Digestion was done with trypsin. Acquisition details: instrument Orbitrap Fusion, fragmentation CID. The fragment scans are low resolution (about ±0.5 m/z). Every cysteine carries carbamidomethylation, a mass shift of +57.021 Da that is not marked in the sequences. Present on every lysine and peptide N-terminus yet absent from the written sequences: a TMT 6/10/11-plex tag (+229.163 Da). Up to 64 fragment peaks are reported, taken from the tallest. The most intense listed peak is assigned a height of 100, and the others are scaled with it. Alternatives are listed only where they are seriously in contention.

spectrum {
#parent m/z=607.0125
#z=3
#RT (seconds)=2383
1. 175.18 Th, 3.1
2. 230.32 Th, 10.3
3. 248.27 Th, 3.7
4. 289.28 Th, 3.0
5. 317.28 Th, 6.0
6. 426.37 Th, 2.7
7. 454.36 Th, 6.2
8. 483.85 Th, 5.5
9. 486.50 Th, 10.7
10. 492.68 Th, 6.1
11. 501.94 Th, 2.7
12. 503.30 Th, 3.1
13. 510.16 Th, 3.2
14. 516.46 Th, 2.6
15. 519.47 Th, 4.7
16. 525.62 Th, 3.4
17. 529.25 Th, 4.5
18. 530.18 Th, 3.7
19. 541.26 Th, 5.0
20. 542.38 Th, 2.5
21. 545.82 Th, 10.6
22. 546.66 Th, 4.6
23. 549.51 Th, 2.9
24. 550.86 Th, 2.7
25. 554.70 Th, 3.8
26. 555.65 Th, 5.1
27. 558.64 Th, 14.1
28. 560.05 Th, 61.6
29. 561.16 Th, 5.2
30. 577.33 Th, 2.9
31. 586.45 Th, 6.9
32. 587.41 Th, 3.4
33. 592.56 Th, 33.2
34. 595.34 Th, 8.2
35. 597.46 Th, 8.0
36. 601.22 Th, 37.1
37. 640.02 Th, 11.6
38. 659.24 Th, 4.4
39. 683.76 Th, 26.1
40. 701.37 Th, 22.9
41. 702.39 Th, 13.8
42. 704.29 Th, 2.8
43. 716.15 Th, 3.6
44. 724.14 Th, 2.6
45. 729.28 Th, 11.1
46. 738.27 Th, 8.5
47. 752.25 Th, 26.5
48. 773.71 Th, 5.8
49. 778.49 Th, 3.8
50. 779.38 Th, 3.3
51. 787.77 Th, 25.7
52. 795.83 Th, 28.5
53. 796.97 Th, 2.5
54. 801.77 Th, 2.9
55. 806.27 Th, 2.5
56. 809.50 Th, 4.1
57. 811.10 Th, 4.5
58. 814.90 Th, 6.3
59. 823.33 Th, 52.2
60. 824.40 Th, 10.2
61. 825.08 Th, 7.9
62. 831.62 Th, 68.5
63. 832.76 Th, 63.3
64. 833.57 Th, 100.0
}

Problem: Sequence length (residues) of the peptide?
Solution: Its length is 13 residues.

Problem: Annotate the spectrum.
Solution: y1 = 175.18; y5 = 503.30; y7 = 701.37; y9++ = 558.64; y10++ = 640.02; y11++ = 683.76; y12++ = 752.25; b1 = 317.28; b2 = 454.36; b3 = 541.26; b4 = 704.29; b6++ = 560.05; b10++ = 738.27; b11++ = 787.77; b12++ = 823.33; a1 = 289.28; b10-H2O++ or b10-NH3++ = 729.28; parent-H2O+++ = 601.22

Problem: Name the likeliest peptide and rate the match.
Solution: {"SHSYGKPTGTVAR": "very strong, 99%"}

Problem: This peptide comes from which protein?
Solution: 60S ribosomal protein L10 (PAPYR_5334, A0ABQ8UHV8), residues 116 to 128.

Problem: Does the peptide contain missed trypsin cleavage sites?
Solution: No site was missed.

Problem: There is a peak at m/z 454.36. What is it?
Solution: The signal at m/z 454.36 corresponds to b2, namely the first 2 residues (SH), charge 1+.

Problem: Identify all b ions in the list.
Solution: b1, b2, b3, b4, b6, b10, b11 and b12.